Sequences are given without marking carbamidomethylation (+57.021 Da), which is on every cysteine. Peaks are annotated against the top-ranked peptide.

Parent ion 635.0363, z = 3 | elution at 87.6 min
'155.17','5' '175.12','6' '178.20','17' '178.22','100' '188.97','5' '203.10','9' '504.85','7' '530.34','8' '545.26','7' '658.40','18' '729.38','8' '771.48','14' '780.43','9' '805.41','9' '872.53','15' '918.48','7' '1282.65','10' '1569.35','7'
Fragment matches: y1+ = 175.12, y3+ = 530.34, y4+ = 658.40, y5+ = 771.48, y6+ = 872.53, b7+ = 918.48
Call: FLHFPYLLTLQLK(+114.04)R
Est. probability: 99%
Close rivals: none close
Elemental formula: C93H143N23O20; Error: -0.5 ppm; Matched intensity: 26%; Bond coverage: 6 of 13; Source protein: Ubiquitin carboxyl-terminal hydrolase 47 (USP47, Q96K76); Protein positions: 379-392; Measured neutral mass: 1902.087 Da

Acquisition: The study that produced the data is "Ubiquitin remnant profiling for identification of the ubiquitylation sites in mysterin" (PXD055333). The sample is from Homo sapiens. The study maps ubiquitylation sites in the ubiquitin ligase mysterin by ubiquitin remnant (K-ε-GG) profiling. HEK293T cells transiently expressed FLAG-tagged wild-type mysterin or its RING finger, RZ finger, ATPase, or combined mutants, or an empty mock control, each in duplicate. Conditions of this sample: strain: HEK293T; material: cells; genotype: mysterin wild type overexpression; extract: K-ε-GG ubiquitin remnant peptide enrichment. Enzyme: trypsin. Note that the data were acquired on Orbitrap Fusion Lumos with HCD fragmentation.